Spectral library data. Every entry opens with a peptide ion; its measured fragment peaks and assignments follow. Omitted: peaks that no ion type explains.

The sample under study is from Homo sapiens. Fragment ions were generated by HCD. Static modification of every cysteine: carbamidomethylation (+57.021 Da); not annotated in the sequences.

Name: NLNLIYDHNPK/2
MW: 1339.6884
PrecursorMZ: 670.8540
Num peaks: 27
110.07 38 imm(H)
129.10 23 y_1-H2O
136.08 39 imm(Y)
147.11 13 y_1
199.18 41 internal LI-CO
200.14 100 a_2
211.11 8 b_2-NH3
227.18 34 internal LI
228.13 86 b_2
244.17 20 y_2
252.11 12 internal HN
325.15 10 b_3-NH3
341.22 8 internal LNL
342.18 42 b_3
358.21 14 y_3
455.26 22 b_4
495.27 24 y_4
530.20 12 internal YDHN
557.29 8 y_9^2+
610.30 11 y_5
662.34 10 p-NH3^2+
755.35 7 y_6-H2O
773.36 57 y_6
886.44 42 y_7
999.53 21 y_8
1096.54 9 y_9-NH3
1113.57 34 y_9
Match confidence: firm

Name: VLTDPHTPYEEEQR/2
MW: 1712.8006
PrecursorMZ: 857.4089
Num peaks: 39
110.07 9 imm(H)
175.12 7 y_1
185.17 16 a_2
207.12 6 internal PH-CO
213.16 12 b_2
235.12 99 internal PH
239.11 7 internal HT
286.15 3 y_2-NH3
303.18 23 y_2
312.16 2 internal LTD-H2O
318.16 3 internal PHT-H2O
330.17 1 internal LTD
336.17 10 internal PHT
411.22 1 b_4-H2O
429.24 1 b_4
432.22 8 y_3
475.72 1 y_7^2+
517.23 7 y_8-H2O^2+
561.26 10 y_4
585.76 13 y_9-H2O^2+
594.77 4 y_9^2+
634.29 33 y_10-H2O^2+
643.29 20 y_10^2+
645.34 3 b_6-H2O
663.35 4 b_6
742.32 1 y_12-H2O^2+
746.38 4 b_7-H2O
764.39 5 b_7
848.40 3 p-H2O^2+
848.89 5 p-NH3^2+
853.37 3 y_6
933.41 4 y_7-NH3
950.42 100 y_7
1033.46 28 y_8-H2O
1051.47 38 y_8
1188.53 7 y_9
1267.57 3 y_10-H2O
1285.58 21 y_10
1501.66 2 y_12
Match confidence: firm

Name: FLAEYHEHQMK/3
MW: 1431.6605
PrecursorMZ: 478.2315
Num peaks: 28
110.07 6 imm(H)
120.08 100 imm(F)
129.10 19 y_1-H2O
130.09 6 y_1-NH3
136.08 13 imm(Y)
147.11 14 y_1
157.13 2 internal LA-CO
173.09 4 internal AE-CO
185.13 3 internal LA
201.09 5 internal AE
233.17 55 a_2
261.16 12 b_2
266.13 3 internal HQ
278.16 5 y_2
388.20 4 y_3-H2O
389.19 6 y_3-NH3
405.19 20 y_6^2+
486.72 24 y_7^2+
501.21 5 internal AEYH
542.24 8 y_8-H2O^2+
543.27 6 y_4
551.25 7 y_8^2+
578.26 8 b_9^2+
586.77 73 y_9^2+
643.31 29 y_10^2+
672.32 15 y_5
809.38 8 y_6
972.44 13 y_7
Match confidence: firm